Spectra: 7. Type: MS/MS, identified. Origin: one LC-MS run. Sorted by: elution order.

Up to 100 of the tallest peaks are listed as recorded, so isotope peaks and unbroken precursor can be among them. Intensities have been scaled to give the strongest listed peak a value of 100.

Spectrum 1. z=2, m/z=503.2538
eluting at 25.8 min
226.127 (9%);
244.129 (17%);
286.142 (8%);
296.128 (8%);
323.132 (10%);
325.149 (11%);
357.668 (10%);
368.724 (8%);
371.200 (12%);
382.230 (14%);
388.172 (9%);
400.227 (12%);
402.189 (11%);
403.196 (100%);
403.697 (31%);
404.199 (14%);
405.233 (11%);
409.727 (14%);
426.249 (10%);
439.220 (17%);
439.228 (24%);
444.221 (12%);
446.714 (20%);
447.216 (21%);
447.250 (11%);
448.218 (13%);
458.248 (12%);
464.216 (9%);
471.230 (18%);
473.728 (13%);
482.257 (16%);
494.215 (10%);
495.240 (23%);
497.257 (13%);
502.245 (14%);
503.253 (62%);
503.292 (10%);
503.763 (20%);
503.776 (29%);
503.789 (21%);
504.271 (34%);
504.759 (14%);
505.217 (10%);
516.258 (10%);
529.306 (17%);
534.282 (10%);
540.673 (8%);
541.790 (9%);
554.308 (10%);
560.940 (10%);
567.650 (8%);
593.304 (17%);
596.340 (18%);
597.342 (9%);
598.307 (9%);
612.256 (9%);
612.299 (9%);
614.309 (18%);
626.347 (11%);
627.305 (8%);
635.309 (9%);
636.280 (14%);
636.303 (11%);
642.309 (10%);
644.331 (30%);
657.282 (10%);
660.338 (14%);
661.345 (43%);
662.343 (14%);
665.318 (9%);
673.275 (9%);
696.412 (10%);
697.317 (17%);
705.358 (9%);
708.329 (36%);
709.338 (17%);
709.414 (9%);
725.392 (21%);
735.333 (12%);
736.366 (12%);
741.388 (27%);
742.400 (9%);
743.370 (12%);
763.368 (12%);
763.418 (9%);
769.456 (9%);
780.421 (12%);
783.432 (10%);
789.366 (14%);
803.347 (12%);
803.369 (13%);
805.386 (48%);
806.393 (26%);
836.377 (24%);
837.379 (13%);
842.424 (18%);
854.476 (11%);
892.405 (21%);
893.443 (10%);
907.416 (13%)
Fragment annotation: {"593.304": "y5", "708.329": "y6 +D", "805.386": "y7 +P", "403.196": "y7(2+)", "892.405": "y8 +S", "446.714": "y8(2+)", "529.306": "y5-CH4SO", "644.331": "y6-CH4SO", "741.388": "y7-CH4SO", "503.253": "p(2+)", "403.697": "y7(2+) 13C", "404.199": "y7(2+) 13C2", "447.216": "y8(2+) 13C", "709.338": "y6 13C", "806.393": "y7 13C"}
Best match: ISPDM(ox)SIAR
Assignment confidence: 0.95
Error: -3.0 ppm
Share of listed intensity explained: 31%
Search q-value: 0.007

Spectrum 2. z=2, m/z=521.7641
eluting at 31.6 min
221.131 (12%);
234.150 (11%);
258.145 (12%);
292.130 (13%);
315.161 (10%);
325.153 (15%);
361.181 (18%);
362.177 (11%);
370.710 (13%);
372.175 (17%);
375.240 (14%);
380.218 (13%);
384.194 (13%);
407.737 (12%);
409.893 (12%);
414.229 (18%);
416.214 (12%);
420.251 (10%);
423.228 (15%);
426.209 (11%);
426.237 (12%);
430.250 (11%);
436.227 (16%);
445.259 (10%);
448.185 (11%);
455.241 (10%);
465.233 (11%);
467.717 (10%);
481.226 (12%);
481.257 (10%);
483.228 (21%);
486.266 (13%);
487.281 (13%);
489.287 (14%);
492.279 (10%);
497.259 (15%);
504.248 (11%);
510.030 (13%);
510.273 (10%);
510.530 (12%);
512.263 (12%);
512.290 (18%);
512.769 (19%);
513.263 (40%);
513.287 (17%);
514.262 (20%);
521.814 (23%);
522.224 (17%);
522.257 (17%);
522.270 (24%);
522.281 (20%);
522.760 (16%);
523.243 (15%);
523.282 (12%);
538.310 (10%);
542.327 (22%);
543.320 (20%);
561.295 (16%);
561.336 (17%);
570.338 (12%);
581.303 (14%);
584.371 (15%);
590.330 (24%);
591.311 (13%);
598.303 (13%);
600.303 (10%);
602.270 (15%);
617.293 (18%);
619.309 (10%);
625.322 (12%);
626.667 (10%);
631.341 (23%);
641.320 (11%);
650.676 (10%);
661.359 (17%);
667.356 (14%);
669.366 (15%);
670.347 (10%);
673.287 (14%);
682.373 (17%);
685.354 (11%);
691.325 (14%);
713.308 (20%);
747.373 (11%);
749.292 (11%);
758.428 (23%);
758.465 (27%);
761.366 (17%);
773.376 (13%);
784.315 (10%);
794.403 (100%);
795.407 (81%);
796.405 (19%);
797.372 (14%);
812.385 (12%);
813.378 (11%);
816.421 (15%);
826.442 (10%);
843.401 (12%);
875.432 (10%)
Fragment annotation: {"631.341": "y5", "794.403": "y6 +Y", "221.131": "a2", "384.194": "a3", "795.407": "y6 13C", "796.405": "y6 13C2"}
Best match: TFYQIENK
Assignment confidence: 0.90
Error: +0.5 ppm
Share of listed intensity explained: 15%
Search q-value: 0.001

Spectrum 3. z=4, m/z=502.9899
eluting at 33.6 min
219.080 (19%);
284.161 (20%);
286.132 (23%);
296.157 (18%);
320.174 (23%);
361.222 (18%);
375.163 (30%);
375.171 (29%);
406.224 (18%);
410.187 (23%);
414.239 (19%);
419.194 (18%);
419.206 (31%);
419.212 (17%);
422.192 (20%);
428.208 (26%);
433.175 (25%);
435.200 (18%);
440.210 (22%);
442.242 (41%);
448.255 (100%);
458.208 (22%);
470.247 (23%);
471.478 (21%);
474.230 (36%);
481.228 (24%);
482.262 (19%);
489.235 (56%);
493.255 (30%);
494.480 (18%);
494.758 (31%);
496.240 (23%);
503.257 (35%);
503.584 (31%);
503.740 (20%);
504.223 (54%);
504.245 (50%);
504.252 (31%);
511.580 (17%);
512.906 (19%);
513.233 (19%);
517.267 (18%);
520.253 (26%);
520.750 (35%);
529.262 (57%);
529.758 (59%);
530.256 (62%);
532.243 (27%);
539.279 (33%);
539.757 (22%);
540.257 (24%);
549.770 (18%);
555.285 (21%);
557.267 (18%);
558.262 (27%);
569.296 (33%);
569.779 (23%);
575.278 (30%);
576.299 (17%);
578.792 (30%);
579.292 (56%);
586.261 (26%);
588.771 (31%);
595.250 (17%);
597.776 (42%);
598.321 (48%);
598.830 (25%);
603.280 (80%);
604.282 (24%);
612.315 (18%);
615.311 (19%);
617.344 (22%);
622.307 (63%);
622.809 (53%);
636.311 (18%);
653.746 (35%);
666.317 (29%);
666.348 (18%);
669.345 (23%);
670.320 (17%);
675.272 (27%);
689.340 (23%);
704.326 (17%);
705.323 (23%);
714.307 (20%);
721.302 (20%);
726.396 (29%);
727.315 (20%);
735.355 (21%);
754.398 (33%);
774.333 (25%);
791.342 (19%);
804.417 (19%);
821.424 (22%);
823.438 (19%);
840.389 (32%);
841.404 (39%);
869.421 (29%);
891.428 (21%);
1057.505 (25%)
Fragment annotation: {"754.398": "y6", "869.421": "y7 +D", "1057.505": "y9 +ST", "578.792": "y10(2+) +V", "622.307": "y11(2+) +S", "219.080": "b2 +AM(ox)", "375.171": "b4 +GV", "603.280": "b6 +EV", "520.253": "y9-H2O(2+)", "539.279": "b6-CH4SO", "670.320": "p(3+)", "604.282": "b6 13C", "622.809": "y11(2+) 13C"}
Best match: AM(ox)GVEVYSVSTDSHFVHK
Assignment confidence: 0.90
Error: -2.7 ppm
Share of listed intensity explained: 16%
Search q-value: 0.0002

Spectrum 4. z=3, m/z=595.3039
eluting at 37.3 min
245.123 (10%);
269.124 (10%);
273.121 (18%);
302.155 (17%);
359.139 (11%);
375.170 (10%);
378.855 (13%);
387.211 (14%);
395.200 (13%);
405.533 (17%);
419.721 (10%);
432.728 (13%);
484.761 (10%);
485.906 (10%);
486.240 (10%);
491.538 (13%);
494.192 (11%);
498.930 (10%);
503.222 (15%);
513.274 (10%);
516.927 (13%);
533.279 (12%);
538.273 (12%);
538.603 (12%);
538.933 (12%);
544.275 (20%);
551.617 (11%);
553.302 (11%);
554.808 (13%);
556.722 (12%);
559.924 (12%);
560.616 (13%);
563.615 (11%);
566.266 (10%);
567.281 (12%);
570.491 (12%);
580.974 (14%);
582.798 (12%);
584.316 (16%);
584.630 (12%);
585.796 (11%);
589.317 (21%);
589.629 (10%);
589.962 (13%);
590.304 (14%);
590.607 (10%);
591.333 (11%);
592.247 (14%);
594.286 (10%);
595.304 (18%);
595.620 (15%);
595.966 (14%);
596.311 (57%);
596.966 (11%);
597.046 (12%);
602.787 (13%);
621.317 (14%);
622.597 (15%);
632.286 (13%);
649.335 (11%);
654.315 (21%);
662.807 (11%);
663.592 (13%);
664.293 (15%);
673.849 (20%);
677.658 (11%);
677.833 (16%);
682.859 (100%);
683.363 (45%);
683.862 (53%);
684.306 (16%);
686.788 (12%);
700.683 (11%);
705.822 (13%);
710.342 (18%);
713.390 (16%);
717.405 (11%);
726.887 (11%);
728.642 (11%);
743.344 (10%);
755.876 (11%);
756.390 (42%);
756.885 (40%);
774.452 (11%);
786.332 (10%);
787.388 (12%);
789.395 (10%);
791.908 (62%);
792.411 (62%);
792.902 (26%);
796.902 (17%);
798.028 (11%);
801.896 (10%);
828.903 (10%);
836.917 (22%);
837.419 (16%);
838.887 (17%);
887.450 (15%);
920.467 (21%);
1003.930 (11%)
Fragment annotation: {"710.342": "y6", "920.467": "y8 +PL", "553.302": "y10(2+) +GK", "682.859": "y13(2+) +TSA", "756.390": "y14(2+) +F", "791.908": "y15(2+) +A", "273.121": "b3 +SNA", "673.849": "y13-H2O(2+)", "503.222": "b5-H2O", "245.123": "a3", "589.629": "p-NH3(3+)", "595.304": "p(3+)", "589.962": "p-NH3(3+) 13C", "683.363": "y13(2+) 13C", "683.862": "y13(2+) 13C2", "756.885": "y14(2+) 13C", "792.411": "y15(2+) 13C"}
Best match: SNAFTSAGKPLDAYVDK
Assignment confidence: 0.90
Error: +6.2 ppm
Share of listed intensity explained: 33%
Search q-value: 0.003

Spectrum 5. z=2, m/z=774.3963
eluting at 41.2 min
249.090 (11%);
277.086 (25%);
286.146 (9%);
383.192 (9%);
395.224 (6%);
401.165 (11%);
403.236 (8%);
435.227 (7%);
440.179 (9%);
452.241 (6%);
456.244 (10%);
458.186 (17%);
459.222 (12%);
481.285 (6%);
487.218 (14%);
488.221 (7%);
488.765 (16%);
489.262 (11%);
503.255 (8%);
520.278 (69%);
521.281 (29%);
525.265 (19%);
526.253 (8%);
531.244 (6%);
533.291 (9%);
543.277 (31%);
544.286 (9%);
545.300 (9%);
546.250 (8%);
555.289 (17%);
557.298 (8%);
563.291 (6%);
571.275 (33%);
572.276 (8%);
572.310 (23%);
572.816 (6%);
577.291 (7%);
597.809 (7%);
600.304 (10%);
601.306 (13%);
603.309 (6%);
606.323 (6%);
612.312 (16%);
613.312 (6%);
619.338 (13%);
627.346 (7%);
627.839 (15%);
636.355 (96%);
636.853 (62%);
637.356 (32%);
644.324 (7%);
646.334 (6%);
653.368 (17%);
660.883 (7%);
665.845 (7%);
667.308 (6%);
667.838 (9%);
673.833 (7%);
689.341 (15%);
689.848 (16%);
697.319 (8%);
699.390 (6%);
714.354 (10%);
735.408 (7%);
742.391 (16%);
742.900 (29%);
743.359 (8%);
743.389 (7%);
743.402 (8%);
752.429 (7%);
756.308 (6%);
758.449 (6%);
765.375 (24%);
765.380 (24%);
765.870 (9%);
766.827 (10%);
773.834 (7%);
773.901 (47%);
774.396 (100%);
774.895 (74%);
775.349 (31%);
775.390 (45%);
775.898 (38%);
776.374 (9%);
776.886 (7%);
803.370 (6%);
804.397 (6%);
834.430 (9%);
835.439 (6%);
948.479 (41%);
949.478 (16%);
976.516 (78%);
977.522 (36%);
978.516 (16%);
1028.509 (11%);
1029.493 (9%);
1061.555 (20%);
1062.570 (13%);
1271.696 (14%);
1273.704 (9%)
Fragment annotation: {"520.278": "y4", "619.338": "y5 +V", "834.430": "y7 +SQ", "948.479": "y8 +N", "1061.555": "y9 +I", "1271.696": "y11 +PI", "636.355": "y11(2+)", "277.086": "b2 +M(ox)E", "487.218": "b4 +PI", "600.304": "b5 +I", "714.354": "b6 +N", "1028.509": "b9 +SQV", "503.255": "y4-NH3", "627.346": "y11-H2O(2+)", "627.839": "y11-NH3(2+)", "697.319": "b6-NH3", "249.090": "a2", "572.310": "a5", "742.391": "p-CH4SO(2+)", "765.380": "p-H2O(2+)", "774.396": "p(2+)", "488.221": "b4 13C", "521.281": "y4 13C", "636.853": "y11(2+) 13C", "637.356": "y11(2+) 13C2", "742.900": "p-CH4SO(2+) 13C", "743.402": "p-CH4SO(2+) 13C2", "774.895": "p(2+) 13C", "775.390": "p(2+) 13C2", "775.898": "p(2+) 13C3", "835.439": "y7 13C", "949.478": "y8 13C"}
Best match: M(ox)EPIINSQVPEFK
Assignment confidence: 0.99
Error: +5.1 ppm
Share of listed intensity explained: 52%
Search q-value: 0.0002

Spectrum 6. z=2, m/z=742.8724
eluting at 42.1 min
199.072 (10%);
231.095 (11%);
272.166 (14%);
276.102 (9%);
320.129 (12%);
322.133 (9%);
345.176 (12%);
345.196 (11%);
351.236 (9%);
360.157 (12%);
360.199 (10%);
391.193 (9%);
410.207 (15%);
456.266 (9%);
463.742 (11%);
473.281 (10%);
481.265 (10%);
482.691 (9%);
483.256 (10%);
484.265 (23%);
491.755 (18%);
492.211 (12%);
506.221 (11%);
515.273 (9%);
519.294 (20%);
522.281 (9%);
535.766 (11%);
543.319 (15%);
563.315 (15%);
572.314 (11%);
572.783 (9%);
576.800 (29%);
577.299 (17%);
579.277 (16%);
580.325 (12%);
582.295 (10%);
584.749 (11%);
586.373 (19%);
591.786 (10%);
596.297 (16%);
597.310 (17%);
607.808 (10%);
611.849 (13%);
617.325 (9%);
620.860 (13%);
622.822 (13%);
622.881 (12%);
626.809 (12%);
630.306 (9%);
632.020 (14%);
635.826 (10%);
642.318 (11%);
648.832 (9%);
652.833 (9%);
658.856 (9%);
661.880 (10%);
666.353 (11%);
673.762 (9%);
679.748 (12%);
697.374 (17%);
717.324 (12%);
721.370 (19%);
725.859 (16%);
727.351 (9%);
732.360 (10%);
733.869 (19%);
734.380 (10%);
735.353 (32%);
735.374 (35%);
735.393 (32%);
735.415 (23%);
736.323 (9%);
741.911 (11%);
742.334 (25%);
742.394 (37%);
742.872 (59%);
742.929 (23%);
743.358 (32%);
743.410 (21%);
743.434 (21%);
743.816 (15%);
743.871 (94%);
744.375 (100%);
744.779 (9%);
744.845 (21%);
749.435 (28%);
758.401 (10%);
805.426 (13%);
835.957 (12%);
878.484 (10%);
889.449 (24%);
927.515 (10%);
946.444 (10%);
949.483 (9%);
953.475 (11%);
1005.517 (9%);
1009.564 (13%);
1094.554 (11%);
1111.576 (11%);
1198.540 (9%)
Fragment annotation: {"473.281": "y5", "586.373": "y6 +I", "749.435": "y7 +Y", "878.484": "y8 +E", "1094.554": "y10 +DT", "597.310": "y11(2+) +V", "391.193": "b4", "506.221": "b5 +D", "736.323": "b7 +TE", "456.266": "y5-NH3", "481.265": "y9-H2O(2+)", "733.869": "p-H2O(2+)", "742.872": "p(2+)"}
Best match: GAYVDTEYIAGGLR
Assignment confidence: 0.90
Error: -0.3 ppm
Share of listed intensity explained: 14%
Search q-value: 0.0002

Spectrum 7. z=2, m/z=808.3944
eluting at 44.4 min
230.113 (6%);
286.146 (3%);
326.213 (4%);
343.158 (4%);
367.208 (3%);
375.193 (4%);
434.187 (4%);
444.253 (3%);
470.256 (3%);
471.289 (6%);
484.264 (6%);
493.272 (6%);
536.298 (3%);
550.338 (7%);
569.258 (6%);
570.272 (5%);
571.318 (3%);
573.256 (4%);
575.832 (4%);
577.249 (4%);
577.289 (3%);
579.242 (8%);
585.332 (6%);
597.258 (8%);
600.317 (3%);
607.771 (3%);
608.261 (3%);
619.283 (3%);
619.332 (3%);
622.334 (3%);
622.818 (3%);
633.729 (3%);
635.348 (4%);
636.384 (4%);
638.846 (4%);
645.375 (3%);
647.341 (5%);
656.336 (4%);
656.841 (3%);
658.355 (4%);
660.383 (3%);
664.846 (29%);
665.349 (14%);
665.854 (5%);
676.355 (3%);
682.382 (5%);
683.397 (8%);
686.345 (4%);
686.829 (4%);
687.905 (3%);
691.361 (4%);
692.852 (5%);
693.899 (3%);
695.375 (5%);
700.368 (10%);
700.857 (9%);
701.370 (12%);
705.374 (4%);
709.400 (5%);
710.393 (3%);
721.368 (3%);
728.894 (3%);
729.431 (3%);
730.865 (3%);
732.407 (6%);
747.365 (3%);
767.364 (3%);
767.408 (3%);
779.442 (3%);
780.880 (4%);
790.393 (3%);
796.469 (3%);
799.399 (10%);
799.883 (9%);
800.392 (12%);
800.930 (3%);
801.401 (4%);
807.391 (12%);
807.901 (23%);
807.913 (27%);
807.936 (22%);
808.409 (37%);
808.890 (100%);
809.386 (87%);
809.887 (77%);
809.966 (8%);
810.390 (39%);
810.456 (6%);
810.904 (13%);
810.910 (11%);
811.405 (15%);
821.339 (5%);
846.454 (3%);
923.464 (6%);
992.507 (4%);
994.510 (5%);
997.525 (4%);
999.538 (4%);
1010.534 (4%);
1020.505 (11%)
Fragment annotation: {"619.332": "y5", "732.407": "y6 +I", "846.454": "y7 +N", "992.507": "y8-NH3", "799.399": "p-H2O(2+)", "799.883": "p-NH3(2+)", "800.392": "p-NH3(2+) 13C"}
Best match: SLNYEYNITELEK
Assignment confidence: 0.90
Error: -2.1 ppm
Share of listed intensity explained: 5%
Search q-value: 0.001

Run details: Sample species: Phocaeicola dorei CL02T00C15. Experimental condition: strain: CL02T00C15; medium: SAB+ broth. The enzyme used for digestion was trypsin. The mass spectrometer was timsTOF Pro.